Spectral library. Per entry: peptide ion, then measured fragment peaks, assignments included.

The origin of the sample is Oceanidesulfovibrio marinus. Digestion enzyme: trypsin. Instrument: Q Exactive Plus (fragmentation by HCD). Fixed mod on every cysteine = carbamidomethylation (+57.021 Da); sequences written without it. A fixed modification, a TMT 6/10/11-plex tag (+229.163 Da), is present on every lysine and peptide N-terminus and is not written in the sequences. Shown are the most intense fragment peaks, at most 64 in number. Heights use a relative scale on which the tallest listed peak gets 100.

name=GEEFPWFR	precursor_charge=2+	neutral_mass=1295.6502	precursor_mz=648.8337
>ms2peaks
> 102.06 6 (immonium E)
> 110.07 23
> 112.09 6 (immonium R-NH3)
> 116.07 7
> 120.08 80 (immonium F)
> 136.08 35
> 155.08 7
> 156.08 12
> 158.09 18 (y1-NH3)
> 159.09 22 (immonium W)
> 162.20 7
> 162.21 6
> 175.12 100 (y1)
> 190.10 10
> 197.13 6
> 220.08 10
> 227.10 7
> 230.17 66 (intact tag)
> 235.12 6
> 248.18 15
> 253.13 6
> 256.14 9 (internal-PW-CO)
> 284.14 15 (internal-PW)
> 287.19 8 (b1)
> 305.16 33 (y2-NH3)
> 322.19 7 (y2)
> 340.16 6
> 343.25 11
> 376.28 37
> 388.24 8 (a2)
> 395.20 7
> 416.23 20 (b2)
> 447.31 7
> 473.33 14
> 477.32 11
> 505.32 7
> 517.28 8 (a3)
> 545.28 55 (b3)
> 549.28 7
> 567.84 6
> 576.35 10
> 577.27 17
> 584.32 13
> 588.29 15 (y4-NH3)
> 605.32 17 (y4)
> 635.37 6
> 639.83 8 (parent-H2O++)
> 664.35 11 (a4)
> 692.34 77 (b4)
> 698.44 8
> 734.36 9
> 745.41 7
> 752.39 28 (y5)
> 753.38 8
> 789.40 9 (b5)
> 866.54 7
> 881.43 9 (y6)
> 947.48 12 (a6)
> 975.48 23 (b6)
> 1067.49 9
> 1122.53 12
> 1138.53 26
> 1139.53 49
> 1142.54 24
Confidence: very high